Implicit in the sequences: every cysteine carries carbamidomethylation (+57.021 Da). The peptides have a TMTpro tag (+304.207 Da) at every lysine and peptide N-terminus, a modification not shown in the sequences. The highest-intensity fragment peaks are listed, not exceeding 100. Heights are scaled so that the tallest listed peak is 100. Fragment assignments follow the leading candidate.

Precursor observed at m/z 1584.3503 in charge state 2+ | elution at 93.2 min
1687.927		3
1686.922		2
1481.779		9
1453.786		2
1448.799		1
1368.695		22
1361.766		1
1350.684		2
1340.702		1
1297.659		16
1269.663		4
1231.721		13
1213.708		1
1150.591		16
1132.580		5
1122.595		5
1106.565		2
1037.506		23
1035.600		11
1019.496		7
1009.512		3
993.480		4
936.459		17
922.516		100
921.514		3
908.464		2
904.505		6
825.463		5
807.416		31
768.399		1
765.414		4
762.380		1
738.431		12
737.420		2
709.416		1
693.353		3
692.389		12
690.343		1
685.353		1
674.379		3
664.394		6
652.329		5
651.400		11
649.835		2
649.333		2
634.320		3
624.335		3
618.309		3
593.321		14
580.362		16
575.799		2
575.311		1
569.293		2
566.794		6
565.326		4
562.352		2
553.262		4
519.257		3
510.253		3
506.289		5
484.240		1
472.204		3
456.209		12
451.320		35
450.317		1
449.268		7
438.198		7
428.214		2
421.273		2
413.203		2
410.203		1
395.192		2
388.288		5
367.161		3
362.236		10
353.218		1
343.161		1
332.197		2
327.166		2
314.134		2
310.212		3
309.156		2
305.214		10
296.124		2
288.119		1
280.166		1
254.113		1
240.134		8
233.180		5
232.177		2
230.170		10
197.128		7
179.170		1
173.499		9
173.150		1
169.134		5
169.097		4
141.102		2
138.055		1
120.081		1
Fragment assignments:
immonium F	120.081
int(PA-CO)	141.102
int(PA)	169.097
int(PV-CO)	169.134
int(PV)	197.128
int(PAA)	240.134
int(ASE)	288.119
int(SEP-H2O)	296.124
tag ion	305.214
int(PVI)	310.212
int(SEP)	314.134
int(PAAS)	327.166
int(LFA)	332.197
int(PSSA)	343.161
int(ALPA)	353.218
b1	362.236
int(SEPV)	413.203
a2	421.273
b2	449.268
y1	451.320
int(PAASE)	456.209
int(PSSAE)	472.204
b3	506.289
int(PAASEP)	553.262
y2-H2O	562.352
a4	565.326
b4-H2O	575.311
y2	580.362
b4	593.321
y3	651.400
a5	664.394
b5-H2O	674.379
b5	692.389
y4	738.431
b6	807.416
y5	825.463
y6-H2O	904.505
a7	908.464
y6	922.516
b7	936.459
a8	1009.512
b8-H2O	1019.496
y7	1035.600
b8	1037.506
a9	1122.595
b9-H2O	1132.580
b9	1150.591
y9-H2O	1213.708
y9	1231.721
a10	1269.663
b10	1297.659
a11	1340.702
b11-H2O	1350.684
b11	1368.695
a12	1453.786
b12	1481.779
y14	1686.922
y14+i	1687.927
Peptide candidates:
1. GSGSVDETLFALPAASEPVIPSSAEK, probability 99%
PTMs: only the fixed ones | Calculated monoisotopic mass: 3166.6895 Da | Explained intensity: 81% | Backbone bonds with an ion: 20 of 25 | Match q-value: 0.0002

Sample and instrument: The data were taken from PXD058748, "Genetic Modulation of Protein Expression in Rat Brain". Sample organism: Rattus norvegicus. The sample: material: whole brain. Proteolytic enzyme: trypsin. The peptide ions were fragmented by HCD; the mass spectrometer was Orbitrap Fusion.